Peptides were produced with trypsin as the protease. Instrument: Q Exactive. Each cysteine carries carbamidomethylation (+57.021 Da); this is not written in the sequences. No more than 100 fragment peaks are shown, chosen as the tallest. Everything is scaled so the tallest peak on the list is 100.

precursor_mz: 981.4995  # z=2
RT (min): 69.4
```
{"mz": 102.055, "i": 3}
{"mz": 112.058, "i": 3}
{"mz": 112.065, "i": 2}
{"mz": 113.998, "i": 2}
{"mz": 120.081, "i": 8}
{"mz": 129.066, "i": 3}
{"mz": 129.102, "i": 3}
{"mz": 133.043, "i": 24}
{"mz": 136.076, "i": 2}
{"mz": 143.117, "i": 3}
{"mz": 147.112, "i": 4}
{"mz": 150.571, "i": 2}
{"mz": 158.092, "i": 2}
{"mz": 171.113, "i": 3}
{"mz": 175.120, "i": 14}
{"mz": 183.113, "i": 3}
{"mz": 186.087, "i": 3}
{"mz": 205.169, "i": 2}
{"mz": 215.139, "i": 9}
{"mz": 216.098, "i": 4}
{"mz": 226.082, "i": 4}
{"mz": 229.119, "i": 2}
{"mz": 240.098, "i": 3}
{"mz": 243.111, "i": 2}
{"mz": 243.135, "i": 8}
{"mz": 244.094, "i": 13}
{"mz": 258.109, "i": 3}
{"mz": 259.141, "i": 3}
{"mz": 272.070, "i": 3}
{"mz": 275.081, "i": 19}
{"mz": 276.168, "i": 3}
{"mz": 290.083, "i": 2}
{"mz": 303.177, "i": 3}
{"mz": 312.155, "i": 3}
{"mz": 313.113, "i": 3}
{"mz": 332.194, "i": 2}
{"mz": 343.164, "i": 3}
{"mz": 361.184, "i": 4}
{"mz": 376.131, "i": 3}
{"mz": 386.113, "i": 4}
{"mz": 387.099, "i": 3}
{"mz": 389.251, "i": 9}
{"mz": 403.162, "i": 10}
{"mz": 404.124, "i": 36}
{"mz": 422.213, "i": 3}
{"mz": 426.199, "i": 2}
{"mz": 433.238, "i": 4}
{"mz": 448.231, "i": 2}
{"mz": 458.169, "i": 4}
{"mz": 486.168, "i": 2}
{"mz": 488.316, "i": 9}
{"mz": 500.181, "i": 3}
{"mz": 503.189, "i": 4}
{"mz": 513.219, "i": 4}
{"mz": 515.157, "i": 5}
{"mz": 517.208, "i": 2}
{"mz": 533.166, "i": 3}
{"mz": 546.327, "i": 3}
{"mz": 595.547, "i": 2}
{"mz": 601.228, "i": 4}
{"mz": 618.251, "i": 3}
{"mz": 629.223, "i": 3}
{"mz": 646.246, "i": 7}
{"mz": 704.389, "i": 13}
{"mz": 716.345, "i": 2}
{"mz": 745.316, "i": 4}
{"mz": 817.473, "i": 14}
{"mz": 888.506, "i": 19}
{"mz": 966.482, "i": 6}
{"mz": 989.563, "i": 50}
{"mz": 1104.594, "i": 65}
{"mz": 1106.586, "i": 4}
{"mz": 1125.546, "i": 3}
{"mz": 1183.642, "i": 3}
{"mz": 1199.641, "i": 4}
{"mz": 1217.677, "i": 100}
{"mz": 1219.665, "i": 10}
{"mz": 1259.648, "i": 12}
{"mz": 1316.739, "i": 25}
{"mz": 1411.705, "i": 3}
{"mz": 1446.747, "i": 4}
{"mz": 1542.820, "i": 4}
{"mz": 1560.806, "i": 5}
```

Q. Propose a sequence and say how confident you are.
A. LECNEVLDTALSEVLTR (firm, 99%)

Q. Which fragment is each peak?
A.
y11: 1217.677
y10: 1104.594
y9: 989.563
int. ECN: 404.124
y12: 1316.739
immonium C(cam): 133.043
y8: 888.506
int. CN: 275.081
y1: 175.120
y7: 817.473
int. NE: 244.094
y6: 704.389
b3: 403.162
a2: 215.139
y4: 488.316
y3: 389.251
b2: 243.135
b5: 646.246
int. ECN-H2O: 386.113
y14-NH3: 1542.820
int. CNEV: 503.189
y11-H2O: 1199.641
b6: 745.316
int. NE-H2O: 226.082
int. NE-CO: 216.098
y2: 276.168
b4-NH3: 500.181
a5: 618.251
b5-NH3: 629.223
int. ECNE: 533.166
immonium E: 102.055
int. EC-H2O: 272.070
y2-NH3: 259.141
b4: 517.208
y1-NH3: 158.092
int. EC: 290.083
int. EV: 229.119

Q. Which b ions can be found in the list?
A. b2, b3, b4, b5 and b6.

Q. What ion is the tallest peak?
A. At m/z 1217.677: y11, corresponding to the last 11 residues (LDTALSEVLTR), charge 1+.

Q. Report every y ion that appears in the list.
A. y1, y2, y3, y4, y6, y7, y8, y9, y10, y11 and y12.

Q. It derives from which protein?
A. Protein-export membrane protein SecF (secF, S6A921, Treponema pedis), residues 320 to 336.